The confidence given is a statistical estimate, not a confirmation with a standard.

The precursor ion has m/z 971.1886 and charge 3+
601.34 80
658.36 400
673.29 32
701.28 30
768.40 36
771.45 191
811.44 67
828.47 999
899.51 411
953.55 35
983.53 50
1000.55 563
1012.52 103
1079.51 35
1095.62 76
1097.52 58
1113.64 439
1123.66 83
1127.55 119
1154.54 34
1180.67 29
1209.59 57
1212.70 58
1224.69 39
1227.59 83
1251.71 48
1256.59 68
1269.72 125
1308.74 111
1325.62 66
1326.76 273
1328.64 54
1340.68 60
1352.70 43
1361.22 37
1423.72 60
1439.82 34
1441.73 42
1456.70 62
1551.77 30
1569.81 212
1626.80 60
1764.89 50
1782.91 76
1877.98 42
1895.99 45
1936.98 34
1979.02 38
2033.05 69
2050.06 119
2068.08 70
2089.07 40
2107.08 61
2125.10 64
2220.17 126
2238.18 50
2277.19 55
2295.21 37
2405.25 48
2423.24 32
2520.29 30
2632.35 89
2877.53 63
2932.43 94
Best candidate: RANITPDM[Oxidation]IDESLLGGVLTAGLGQNIAR
ID confidence: strong
Alternatives: none
Chemical formula: C123H211N37O42S
Monoisotopic mass: 2910.5233 Da
Share of listed intensity explained: 58%
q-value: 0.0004
From protein: Acetyl-CoA acetyltransferase (thlA, Q18AR0)
Location: 40-67
Measured neutral mass: 2910.544 Da
Residues whose order the peaks leave open: R1-D7, M8-L13, Q24-R28
Fragment assignments:
828.47	y_8+
1000.55	y_10+
1113.64	y_11+
899.51	y_9+
658.36	y_6+
1326.76	y_14+
771.45	y_7+
1269.72	y_13+
1308.74	y_14-H2O+
601.34	y_5+
1095.62	y_11-H2O+
811.44	y_8-NH3+
1212.70	y_12+
983.53	y_10-NH3+
1251.71	y_13-H2O+
768.40	b_7+
1439.82	y_15+

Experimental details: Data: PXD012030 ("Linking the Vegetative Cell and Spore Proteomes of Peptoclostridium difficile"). The material is from Clostridioides difficile 630. The study compares the proteomes of Peptoclostridium difficile vegetative cells and spores. 15N-labelled vegetative cells are mixed with unlabelled spores for relative quantification of proteins shared or specific to each cell form. Recorded for this sample: strain: 630; method: 15N metabolic labelling; ZIC-HILIC fractionation; nanoLC FT-ICR MS/MS. Cleaved with trypsin.